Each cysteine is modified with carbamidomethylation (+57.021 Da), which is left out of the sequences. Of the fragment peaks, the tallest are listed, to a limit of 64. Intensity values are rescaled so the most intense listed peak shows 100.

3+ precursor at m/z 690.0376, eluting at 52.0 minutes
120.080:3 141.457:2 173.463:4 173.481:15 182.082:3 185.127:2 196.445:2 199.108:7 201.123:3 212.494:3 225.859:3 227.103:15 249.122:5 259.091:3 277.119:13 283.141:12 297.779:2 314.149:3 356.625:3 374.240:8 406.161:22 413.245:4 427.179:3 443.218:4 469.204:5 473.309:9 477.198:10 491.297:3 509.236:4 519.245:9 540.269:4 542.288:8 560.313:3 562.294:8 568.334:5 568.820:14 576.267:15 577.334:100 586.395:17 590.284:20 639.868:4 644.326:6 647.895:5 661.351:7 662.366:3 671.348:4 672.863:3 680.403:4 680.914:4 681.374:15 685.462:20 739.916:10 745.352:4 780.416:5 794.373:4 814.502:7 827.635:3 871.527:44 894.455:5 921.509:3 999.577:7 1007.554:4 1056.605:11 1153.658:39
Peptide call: FEEIAVPEPGQGEVLVNIK
Confidence: near certain
Modified residues: none
Molecular formula: C94H150N22O30
Theoretical neutral mass: 2067.0888 Da
Precursor mass error: +1.0 ppm
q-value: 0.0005
Measured neutral mass: 2067.091 Da
Order not shown by the fragments: F1-E2, V6-E8, N17-K19
Ions assigned:
y3 374.240
y4 473.309
y5 586.395
y6 685.462
y7 814.502
y8 871.527
y9 999.577
y10 1056.605
y11 1153.658
y11^2 577.334
y14^2 739.916
b2 277.119
b3 406.161
b4 519.245
b5 590.284
y11-17^2 568.820
y13-18^2 681.374
a2 249.122
internal-IA 185.127
internal-PE-28 199.108
internal-PE 227.103
internal-EE 259.091
internal-PGQ 283.141
internal-PGQGE 469.204
internal-PEPGQ 509.236
immonium F 120.080

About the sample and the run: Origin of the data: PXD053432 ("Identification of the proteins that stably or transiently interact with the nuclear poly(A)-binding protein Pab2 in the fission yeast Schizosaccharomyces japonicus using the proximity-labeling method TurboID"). In terms of species, the sample is from Schizosaccharomyces japonicus. Recorded for this sample: material: vegetative cells; genotype: parental strain (untagged); treatment: no bait (parental control); extract: streptavidin enrichment of biotinylated proteins. Protease used: trypsin. Recorded with HCD fragmentation (instrument: Orbitrap Fusion).